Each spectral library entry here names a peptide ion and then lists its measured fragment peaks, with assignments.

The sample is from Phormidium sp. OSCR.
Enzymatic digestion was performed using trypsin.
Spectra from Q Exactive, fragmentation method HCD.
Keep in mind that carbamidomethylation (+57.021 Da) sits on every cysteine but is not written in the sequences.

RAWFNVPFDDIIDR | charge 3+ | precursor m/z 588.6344
• 129.102  57
• 130.065  20
• 136.075  71
• 143.117  21
• 157.109  20 y1-18
• 159.091  44 immonium W
• 175.105  21
• 175.119  392 y1
• 201.123  79 internal DI-28
• 213.159  54
• 217.134  257 internal PF-28
• 229.118  21 internal DI
• 232.112  52
• 243.134  20
• 245.129  80 internal PF
• 262.118  75 internal FN
• 267.152  186
• 283.144  25
• 290.146  25 y2
• 302.195  21
• 313.140  53
• 360.155  77 internal PFD
• 361.198  53
• 370.162  29
• 382.172  42
• 403.230  107 y3
• 414.225  111 b3
• 475.183  72 internal PFDD
• 495.749  141 y8^2+
• 516.316  185 y4
• 561.293  214 b4
• 631.340  239 y5
• 647.341  122 a5
• 658.309  63 b5-17
• 675.336  1000 b5
• 746.400  538
• 757.380  20 b6-17
• 774.404  260 b6
• 893.436  277 y7
• 990.488  671 y8
Match confidence: 0.99

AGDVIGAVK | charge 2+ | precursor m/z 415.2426
• 60.045  79
• 70.066  253
• 72.081  215 immonium V
• 73.048  67
• 74.061  277
• 84.081  174 immonium K-17
• 86.097  1000 immonium L/I
• 87.056  95
• 96.902  38
• 101.071  165 a2
• 120.081  292
• 129.066  249 b2
• 129.102  258 y1-18
• 130.086  106 y1-17
• 136.076  192
• 143.118  148
• 147.113  201 y1
• 169.134  142
• 175.119  311
• 178.087  92
• 185.165  65
• 187.108  96
• 200.140  64
• 223.107  840
• 233.132  106
• 233.164  73
• 244.092  246 b3
• 246.181  80 y2
• 251.102  121
• 315.166  101
• 344.976  97
• 366.192  70
• 374.237  191 y4
• 376.730  80
• 382.705  166
• 418.205  80
• 439.726  66
• 440.230  184
• 487.323  223 y5
• 496.769  181
Match confidence: 0.99

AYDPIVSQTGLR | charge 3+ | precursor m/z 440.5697
• 101.071  95 immonium Q
• 102.055  85
• 120.081  621
• 129.102  154
• 136.076  1000 immonium Y
• 148.060  93
• 166.086  132
• 175.119  466 y1
• 183.149  613 internal PI-28
• 185.092  222 internal DP-28
• 187.107  96 internal VS
• 201.123  632
• 207.113  992 a2
• 211.144  345 internal PI
• 213.087  222 internal DP
• 216.098  102 internal SQ
• 235.107  202 b2
• 245.113  965
• 266.642  117
• 279.097  170 internal YD
• 298.177  97
• 310.214  99 internal PIV
• 326.171  217 internal DPI
• 345.224  369 y3
• 350.134  282 b3
• 404.144  107
• 446.272  557 y4
• 447.186  213 b4
• 521.323  94
• 532.276  93 a5
• 557.305  139 y5-17
• 560.269  228 b5
• 574.331  192 y5
• 643.351  214 y6-18
• 644.338  125 y6-17
• 652.340  410
• 661.363  745 y6
• 715.392  85
• 742.419  235 y7-18
• 760.430  353 y7
Match confidence: 0.99

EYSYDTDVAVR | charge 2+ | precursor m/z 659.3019
• 101.071  183
• 120.081  126
• 129.102  114
• 136.076  1000 immonium Y
• 175.119  369 y1
• 220.097  77
• 223.108  332 internal YS-28
• 227.175  81
• 228.135  97
• 245.112  161
• 247.108  411
• 251.103  139 internal YS
• 265.118  896 a2
• 274.186  126 y2
• 275.103  222 b2-18
• 283.143  148
• 293.115  142 b2
• 294.093  100
• 344.125  100
• 345.224  257 y3
• 362.134  274 b3-18
• 366.127  98 internal SYD
• 378.188  76
• 379.184  136
• 439.198  74
• 444.293  299 y4
• 460.205  74
• 478.217  84
• 479.192  117
• 559.318  210 y5
• 577.198  79
• 595.210  121
• 649.270  90
• 757.382  143 y7-18
• 775.394  894 y7
• 780.317  157
• 879.387  122
• 938.458  316 y8
• 939.450  73
• 1025.488  575 y9
Match confidence: 0.99

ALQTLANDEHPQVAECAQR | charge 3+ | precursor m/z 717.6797
• 101.071  388 immonium Q
• 110.072  196 immonium H
• 120.081  361
• 132.077  290
• 157.133  544 a2
• 175.119  212 y1
• 185.128  223 b2
• 212.103  155
• 219.149  413
• 226.082  312
• 230.113  137
• 243.108  590
• 313.188  114 b3
• 326.144  176
• 344.155  110
• 396.224  150 b4-18
• 397.179  201
• 414.238  115 b4
• 474.265  182
• 567.215  147
• 574.331  113
• 653.361  165
• 689.356  154
• 699.362  107
• 734.324  208 y6
• 777.340  112 y13^2+
• 805.387  133
• 812.857  300 y14^2+
• 833.386  104 y7
• 869.397  120 y15^2+
• 873.346  168
• 905.429  302
• 906.434  531
• 919.922  167 y16^2+
• 1018.512  134
• 1019.518  382
• 1058.503  1000 y9
• 1090.553  330
• 1188.492  219
• 1191.600  401
Match confidence: 0.99